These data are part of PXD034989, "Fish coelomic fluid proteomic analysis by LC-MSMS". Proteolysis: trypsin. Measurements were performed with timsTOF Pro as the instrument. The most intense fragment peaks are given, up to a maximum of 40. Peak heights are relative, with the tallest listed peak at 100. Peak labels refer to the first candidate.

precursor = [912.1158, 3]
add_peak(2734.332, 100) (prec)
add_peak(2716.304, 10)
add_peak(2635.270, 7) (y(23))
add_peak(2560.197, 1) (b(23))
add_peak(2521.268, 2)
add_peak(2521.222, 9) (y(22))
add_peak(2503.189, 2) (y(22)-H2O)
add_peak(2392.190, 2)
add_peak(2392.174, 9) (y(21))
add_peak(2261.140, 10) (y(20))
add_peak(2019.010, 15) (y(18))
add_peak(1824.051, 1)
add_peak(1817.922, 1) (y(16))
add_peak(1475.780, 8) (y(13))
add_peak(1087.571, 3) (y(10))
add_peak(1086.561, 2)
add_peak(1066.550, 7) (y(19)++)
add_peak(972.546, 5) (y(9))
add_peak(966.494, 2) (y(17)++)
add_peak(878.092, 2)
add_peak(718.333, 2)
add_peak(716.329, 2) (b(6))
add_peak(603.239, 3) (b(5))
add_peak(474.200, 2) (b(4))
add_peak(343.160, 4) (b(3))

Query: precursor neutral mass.
Taking the proton mass 1.00728 off the m/z and then multiplying by 3 gives 2733.326 Da.

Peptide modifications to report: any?
The answer is no.

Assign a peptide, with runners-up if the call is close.
VNEMEISNDNLPYKDPSGSIKIDR, confident, 99%

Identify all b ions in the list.
b3, b4, b5, b6 and b23.